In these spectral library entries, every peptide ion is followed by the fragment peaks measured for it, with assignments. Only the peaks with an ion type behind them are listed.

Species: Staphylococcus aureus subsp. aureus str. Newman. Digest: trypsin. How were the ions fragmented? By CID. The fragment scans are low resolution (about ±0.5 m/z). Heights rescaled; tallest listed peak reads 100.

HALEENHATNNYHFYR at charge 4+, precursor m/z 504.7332
x:416.22; relInt:66.7; ion:b7++
x:485.10; relInt:93.6; ion:y3
x:557.87; relInt:76.9; ion:y8++
x:580.30; relInt:48.7; ion:b5
x:593.53; relInt:100.0; ion:y9++
x:603.42; relInt:95.7; ion:y14+++
x:616.37; relInt:88.0; ion:b11++
x:622.28; relInt:77.5; ion:y4
x:623.38; relInt:29.0; ion:y4 M+1
x:694.30; relInt:36.6; ion:b6
Confidence: very strong